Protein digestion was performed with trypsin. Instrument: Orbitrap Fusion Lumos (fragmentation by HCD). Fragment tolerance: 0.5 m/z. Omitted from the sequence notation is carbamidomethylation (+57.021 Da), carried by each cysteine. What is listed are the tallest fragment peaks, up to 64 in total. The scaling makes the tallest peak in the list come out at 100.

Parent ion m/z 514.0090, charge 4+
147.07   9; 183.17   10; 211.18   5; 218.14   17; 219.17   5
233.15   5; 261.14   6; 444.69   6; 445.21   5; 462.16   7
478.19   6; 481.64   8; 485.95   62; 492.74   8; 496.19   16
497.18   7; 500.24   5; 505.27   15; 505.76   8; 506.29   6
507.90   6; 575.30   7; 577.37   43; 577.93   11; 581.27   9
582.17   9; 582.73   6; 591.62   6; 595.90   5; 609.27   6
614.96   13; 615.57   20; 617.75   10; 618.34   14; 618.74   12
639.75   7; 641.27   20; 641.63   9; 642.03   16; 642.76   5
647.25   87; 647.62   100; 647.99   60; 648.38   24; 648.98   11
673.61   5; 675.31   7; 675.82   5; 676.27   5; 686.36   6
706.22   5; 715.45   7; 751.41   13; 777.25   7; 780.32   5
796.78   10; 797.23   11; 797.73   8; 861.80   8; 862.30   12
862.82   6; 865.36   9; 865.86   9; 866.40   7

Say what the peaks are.
- 147.07: y1 +K
- 218.14: y2 +A
- 581.27: y5 +SFE
- 751.41: y7 +GI
- 582.17: y10++ +FQH
- 617.75: y11++ +A
- 675.31: y12++ +D
- 797.23: y14++ +NE
- 865.86: y15++ +H
- 577.37: y15+++
- 647.62: y17+++ +PL
- 211.18: b2 +IP
- 575.30: b5 +LHN
- 686.36: b6-H2O
- 183.17: a2

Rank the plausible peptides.
IPLHNEDAFQHGISFEAK (0.99)